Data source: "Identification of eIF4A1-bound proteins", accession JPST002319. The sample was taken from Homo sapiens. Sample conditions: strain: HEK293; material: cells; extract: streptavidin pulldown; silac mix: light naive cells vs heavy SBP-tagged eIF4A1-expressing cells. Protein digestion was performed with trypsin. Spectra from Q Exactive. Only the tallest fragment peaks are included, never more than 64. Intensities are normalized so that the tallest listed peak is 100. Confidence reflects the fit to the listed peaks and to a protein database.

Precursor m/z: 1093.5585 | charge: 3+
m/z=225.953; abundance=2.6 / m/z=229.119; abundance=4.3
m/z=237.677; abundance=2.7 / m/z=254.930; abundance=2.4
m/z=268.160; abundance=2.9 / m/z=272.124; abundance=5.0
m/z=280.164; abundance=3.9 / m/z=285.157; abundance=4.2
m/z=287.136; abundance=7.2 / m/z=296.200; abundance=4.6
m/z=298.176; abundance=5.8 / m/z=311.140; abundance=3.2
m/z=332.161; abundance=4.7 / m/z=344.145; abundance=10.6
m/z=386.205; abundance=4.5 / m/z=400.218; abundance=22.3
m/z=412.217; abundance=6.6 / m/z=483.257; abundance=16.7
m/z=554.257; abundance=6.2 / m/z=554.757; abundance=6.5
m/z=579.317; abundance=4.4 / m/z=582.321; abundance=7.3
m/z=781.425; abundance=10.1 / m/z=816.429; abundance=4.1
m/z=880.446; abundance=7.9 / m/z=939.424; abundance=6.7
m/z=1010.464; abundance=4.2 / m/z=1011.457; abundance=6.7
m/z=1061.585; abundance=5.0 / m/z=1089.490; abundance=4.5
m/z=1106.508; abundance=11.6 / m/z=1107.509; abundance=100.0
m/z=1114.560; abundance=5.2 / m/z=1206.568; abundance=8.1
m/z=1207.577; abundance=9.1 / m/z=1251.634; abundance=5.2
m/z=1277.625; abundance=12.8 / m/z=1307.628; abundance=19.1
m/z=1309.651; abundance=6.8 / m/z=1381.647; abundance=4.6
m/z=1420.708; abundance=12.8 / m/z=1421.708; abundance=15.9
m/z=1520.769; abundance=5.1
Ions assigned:
  400.218 y3
  939.424 y7
  1010.464 y8
  1107.509 y9
  554.257 y9^2+
  1206.568 y10
  1307.628 y11
  1420.708 y12
  268.160 b2
  1114.560 b10
  1277.625 b11
  880.446 b16^2+
  1089.490 y9-H2O
  272.124 int. AEA
  280.164 int. PVT-H2O
  285.157 int. NAV
  287.136 int. TNA
  298.176 int. PVT
  311.140 int. YF
  332.161 int. PAY
  386.205 int. VTNA
  412.217 int. PVTN
  483.257 int. PVTNA
  582.321 int. PVTNAV
  554.757 y9^2+ M+1
  1207.577 y10 M+1
  1421.708 y12 M+1
Interpretation: MK(+8)EIAEAYLGYPVTNAVITVPAYFNDSQR(+10), probability 0.90
Chemical formula: C136[13C]12H226N30[15N]6O45S
Monoisotopic mass: 3277.6448 Da
Matched intensity: 78%
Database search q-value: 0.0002
From protein: Heat shock 70 kDa protein 1A (HSPA1A, P0DMV8)
Position in protein: 127-155
Organism: Homo sapiens
Observed mass: 3277.654 Da